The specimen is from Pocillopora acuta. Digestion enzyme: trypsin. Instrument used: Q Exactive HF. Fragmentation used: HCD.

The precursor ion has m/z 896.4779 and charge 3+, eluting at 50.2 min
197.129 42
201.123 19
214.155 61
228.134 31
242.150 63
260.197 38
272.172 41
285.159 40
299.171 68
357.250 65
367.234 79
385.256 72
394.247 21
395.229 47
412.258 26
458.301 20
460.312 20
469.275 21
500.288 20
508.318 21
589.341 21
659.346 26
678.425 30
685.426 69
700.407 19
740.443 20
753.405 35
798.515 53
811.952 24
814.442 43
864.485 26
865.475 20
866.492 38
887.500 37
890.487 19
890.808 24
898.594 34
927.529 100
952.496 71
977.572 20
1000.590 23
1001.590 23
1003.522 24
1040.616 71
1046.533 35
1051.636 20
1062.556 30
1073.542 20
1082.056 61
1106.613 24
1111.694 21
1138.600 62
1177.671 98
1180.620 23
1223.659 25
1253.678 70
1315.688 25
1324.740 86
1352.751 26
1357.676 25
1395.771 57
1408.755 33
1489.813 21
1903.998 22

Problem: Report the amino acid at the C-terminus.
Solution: It is lysine (K).

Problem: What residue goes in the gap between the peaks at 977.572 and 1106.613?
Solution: Measured gap 129.041 versus residue mass 129.043: a match to glutamate (E).

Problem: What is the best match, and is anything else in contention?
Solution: QLGIIASTPTSEHVFELADFATVLK [confident, 99%]

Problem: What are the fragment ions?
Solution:
- a2, 214.155
- b2, 242.150
- y2, 260.197
- b3, 299.171
- b4-H2O, 394.247
- b4-NH3, 395.229
- b4, 412.258
- y4, 460.312
- b5-NH3, 508.318
- b13-H2O^2, 659.346
- y6, 678.425
- y8, 864.485
- precursor-H2O^3, 890.487
- precursor-NH3^3, 890.808
- y17^2, 952.496
- y9, 977.572
- y19^2, 1046.533
- y20-NH3^2, 1073.542
- y20^2, 1082.056
- y10, 1106.613
- y21^2, 1138.600
- b12-H2O, 1180.620
- y23^2, 1223.659
- y11, 1253.678
- y12, 1352.751
- y13, 1489.813
- y17, 1903.998

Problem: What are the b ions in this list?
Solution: b2, b3 and b4.

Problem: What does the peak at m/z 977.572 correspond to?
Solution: The peak at m/z 977.572 is y9: the last 9 residues (LADFATVLK), charge 1+.

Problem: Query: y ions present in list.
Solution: y2, y4, y6, y8, y9, y10, y11, y12, y13, y17, y19, y20, y21 and y23.

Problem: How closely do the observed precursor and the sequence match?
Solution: A theoretical m/z of 896.4812 puts the error at -3.7 ppm.